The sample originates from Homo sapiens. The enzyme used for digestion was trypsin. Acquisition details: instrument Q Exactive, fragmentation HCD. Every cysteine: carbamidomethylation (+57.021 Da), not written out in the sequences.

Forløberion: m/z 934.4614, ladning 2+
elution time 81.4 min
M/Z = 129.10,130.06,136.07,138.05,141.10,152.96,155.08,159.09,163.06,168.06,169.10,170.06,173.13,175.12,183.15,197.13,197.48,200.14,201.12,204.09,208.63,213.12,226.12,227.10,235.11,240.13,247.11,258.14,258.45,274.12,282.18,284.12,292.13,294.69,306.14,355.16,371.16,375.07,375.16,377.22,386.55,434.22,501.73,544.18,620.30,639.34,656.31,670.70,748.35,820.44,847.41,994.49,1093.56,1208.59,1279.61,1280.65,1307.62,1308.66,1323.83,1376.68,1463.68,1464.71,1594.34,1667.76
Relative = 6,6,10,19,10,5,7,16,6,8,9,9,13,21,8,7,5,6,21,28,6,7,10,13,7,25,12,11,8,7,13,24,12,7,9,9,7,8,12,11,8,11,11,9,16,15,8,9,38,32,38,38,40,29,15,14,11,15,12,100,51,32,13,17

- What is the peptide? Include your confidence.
  #1 VTGFSPADVFVQWMQR (firm)

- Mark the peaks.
  internal PA-CO = 141.10, immonium W = 159.09, internal PA = 169.10, a2 = 173.13, y1 = 175.12, b2 = 201.12, internal FS = 235.11, b3-H2O = 240.13, b3 = 258.14, internal GFS-H2O = 274.12, internal PAD = 284.12, internal GFS = 292.13, internal TGF = 306.14, internal SPAD = 371.16, y3 = 434.22, y4 = 620.30, y5 = 748.35, y6 = 847.41, y7 = 994.49, y8 = 1093.56, y9 = 1208.59, y10 = 1279.61, y11 = 1376.68, y12 = 1463.68, y14 = 1667.76

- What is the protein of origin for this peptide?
  Immunoglobulin heavy constant mu (IGHM, P01871), residues 353 to 368 (not unique: other genes encoding it, 1).